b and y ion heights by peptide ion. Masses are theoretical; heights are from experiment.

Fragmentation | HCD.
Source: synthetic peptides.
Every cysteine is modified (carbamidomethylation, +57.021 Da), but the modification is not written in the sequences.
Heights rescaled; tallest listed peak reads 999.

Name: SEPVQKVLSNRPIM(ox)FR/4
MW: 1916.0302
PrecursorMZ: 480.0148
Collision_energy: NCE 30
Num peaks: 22
175.119 13 y1
217.082 222 b2
314.135 3 b3
322.187 3 y2
340.183 2 y5++
383.878 6 y9+++
413.203 2 b4
459.599 10 y11+++
469.223 2 y3
502.285 42 y12+++
518.771 145 y8++
535.308 97 y13+++
567.659 999 y14+++
575.313 189 y9++
610.673 3 y15+++
624.848 123 y10++
669.357 2 b6
679.360 14 y5
688.895 125 y11++
752.924 192 y12++
768.425 4 b7
802.459 34 y13++

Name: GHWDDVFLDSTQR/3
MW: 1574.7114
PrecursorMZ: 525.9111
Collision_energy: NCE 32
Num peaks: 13
175.119 111 y1
195.088 117 b2
303.178 61 y2
381.167 34 b3
404.225 103 y3
491.257 532 y4
496.194 53 b4
606.284 999 y5
611.221 237 b5
710.289 574 b6
719.368 433 y6
857.358 298 b7
866.437 93 y7

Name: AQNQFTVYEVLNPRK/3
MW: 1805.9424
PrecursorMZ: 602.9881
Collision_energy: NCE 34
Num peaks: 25
147.113 196 y1
200.103 661 b2
303.214 25 y2
314.146 89 b3
314.200 56 y5++
363.735 70 y6++
400.267 497 y3
428.256 36 y7++
442.204 72 b4
509.788 217 y8++
514.310 585 y4
559.322 152 y9++
609.846 203 y10++
627.394 654 y5
683.380 233 y11++
690.321 24 b6
726.462 560 y6
747.409 108 y12++
789.389 65 b7
804.431 180 y13++
855.505 636 y7
1018.568 999 y8
1117.636 308 y9
1218.684 372 y10
1365.753 236 y11

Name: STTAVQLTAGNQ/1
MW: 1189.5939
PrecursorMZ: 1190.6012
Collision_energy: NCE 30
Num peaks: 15
147.076 109 y1
261.119 176 y2
290.135 76 b3
318.141 189 y3
361.172 999 b4
389.178 227 y4
460.240 768 b5
490.226 330 y5
588.299 475 b6
603.310 332 y6
701.383 570 b7
731.368 210 y7
802.430 235 b8
873.468 126 b9
930.489 98 b10

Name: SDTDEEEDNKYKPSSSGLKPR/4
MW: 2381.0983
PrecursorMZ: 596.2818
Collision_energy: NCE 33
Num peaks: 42
175.119 34 y1
200.637 8 y3++
203.066 818 b2
272.172 141 y2
285.690 35 y5++
304.114 111 b3
310.179 13 y9+++
329.206 50 y6++
372.722 35 y7++
400.267 92 y3
407.231 16 y11+++
416.238 30 y8++
419.141 64 b4
449.930 19 y12+++
464.764 999 y9++
487.944 219 y13+++
513.351 49 y4
526.286 92 y14+++
528.812 193 y10++
548.183 24 b5
569.300 192 y15+++
570.372 120 y5
610.343 159 y11++
612.315 391 y16+++
655.329 542 y17+++
657.404 113 y6
674.391 57 y12++
677.226 22 b6
693.671 720 y18+++
727.354 914 y19+++
731.412 100 y13++
744.436 130 y7
765.696 169 y20+++
788.926 121 y14++
831.468 104 y8
853.447 166 y15++
917.968 143 y16++
928.521 474 y9
982.490 68 y17++
1040.003 43 y18++
1056.616 26 y10
1219.679 21 y11

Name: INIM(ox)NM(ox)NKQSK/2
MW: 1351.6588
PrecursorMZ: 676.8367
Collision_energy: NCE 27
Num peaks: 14
147.113 168 y1
228.134 999 b2
234.145 590 y2
341.218 256 b3
362.203 241 y3
488.254 140 b4
490.298 131 y4
506.731 238 y8++
563.273 918 y9++
620.295 799 y10++
865.420 389 y7
991.470 116 b8
1012.455 421 y8
1125.539 187 y9

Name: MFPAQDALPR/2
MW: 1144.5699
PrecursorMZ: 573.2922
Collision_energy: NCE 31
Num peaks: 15
175.119 18 y1
272.172 114 y2
279.116 100 b2
350.193 21 y6++
376.169 4 b3
385.256 48 y3
385.711 4 y7++
434.238 999 y8++
456.293 180 y4
507.772 70 y9++
571.320 192 y5
699.378 332 y6
770.416 311 y7
867.468 888 y8
1014.537 25 y9

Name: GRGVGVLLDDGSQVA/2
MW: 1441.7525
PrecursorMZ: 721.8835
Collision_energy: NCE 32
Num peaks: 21
189.123 419 y2
214.130 77 b2
317.182 64 y3
320.200 52 b7++
370.220 215 b4
376.742 142 b8++
427.241 111 b5
434.256 120 b9++
491.769 182 b10++
520.280 187 b11++
526.310 893 b6
563.796 211 b12++
627.826 106 b13++
639.394 999 b7
677.360 158 b14++
752.478 957 b8
867.505 692 b9
982.532 488 b10
1039.553 343 b11
1126.585 410 b12
1254.644 694 b13

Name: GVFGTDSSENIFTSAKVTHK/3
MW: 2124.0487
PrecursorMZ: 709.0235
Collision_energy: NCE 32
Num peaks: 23
147.113 321 y1
157.097 333 b2
284.172 217 y2
304.166 175 b3
361.187 84 b4
385.219 292 y3
484.288 259 y4
509.788 75 y9++
612.383 204 y5
623.351 133 y11++
683.420 79 y6
687.872 192 y12++
731.388 347 y13++
770.452 266 y7
774.904 622 y14++
832.418 642 y15++
871.500 562 y8
882.942 415 y16++
911.453 784 y17++
984.987 391 y18++
1018.568 999 y9
1131.652 86 y10
1245.695 168 y11

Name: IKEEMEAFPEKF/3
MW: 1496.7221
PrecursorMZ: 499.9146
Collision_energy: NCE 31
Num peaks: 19
166.086 32 y1
242.186 39 b2
260.642 343 y4++
294.181 438 y2
316.160 14 b5++
334.176 67 y5++
371.229 31 b3
380.681 27 b6++
416.199 26 b7++
423.224 100 y3
434.216 12 y7++
520.277 999 y4
631.312 61 b5
667.345 144 y5
738.382 54 y6
760.355 110 b6
831.392 279 b7
867.425 23 y7
978.460 16 b8

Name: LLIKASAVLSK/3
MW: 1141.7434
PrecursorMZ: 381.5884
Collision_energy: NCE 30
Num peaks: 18
147.113 260 y1
223.652 16 y4++
227.175 245 b2
234.145 503 y2
347.229 436 y3
402.253 613 y8++
446.297 183 y4
458.795 163 y9++
515.337 94 y10++
517.334 77 y5
539.392 15 b5
604.366 255 y6
626.424 18 b6
675.404 999 y7
697.461 88 b7
796.529 19 b8
803.499 498 y8
916.583 16 y9

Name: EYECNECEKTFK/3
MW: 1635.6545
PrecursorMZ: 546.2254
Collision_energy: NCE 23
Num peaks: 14
147.113 25 y1
262.166 12 y4++
293.113 24 b2
294.181 5 y2
326.687 7 y5++
395.229 18 y3
406.702 78 y6++
471.223 127 y7++
528.245 506 y8++
608.260 999 y9++
652.366 5 y5
672.782 696 y10++
754.313 38 y11++
812.397 15 y6

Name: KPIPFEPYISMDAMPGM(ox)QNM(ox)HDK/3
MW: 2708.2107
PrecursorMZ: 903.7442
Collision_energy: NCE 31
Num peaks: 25
147.113 121 y1
226.155 114 b2
262.140 75 y2
339.239 531 b3
486.763 75 b8++
496.700 96 y8++
543.305 88 b9++
545.226 795 y9++
546.234 212 y4
586.821 214 b10++
610.746 84 y10++
660.277 65 y5
709.855 280 b12++
712.403 331 b6
745.373 135 b13++
961.448 440 b17++
972.519 464 b8
992.392 114 y8
1085.603 540 b9
1089.445 999 y9
1172.635 252 b10
1185.997 57 y20++
1418.702 130 b12
1489.740 232 b13
1620.780 172 b14

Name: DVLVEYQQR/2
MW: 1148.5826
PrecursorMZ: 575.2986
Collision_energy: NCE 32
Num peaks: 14
175.119 151 y1
215.103 697 b2
303.178 66 y2
328.187 488 b3
411.709 34 y6++
427.255 58 b4
431.236 96 y3
468.251 16 y7++
556.298 25 b5
594.299 402 y4
719.361 28 b6
723.342 999 y5
822.410 699 y6
935.495 353 y7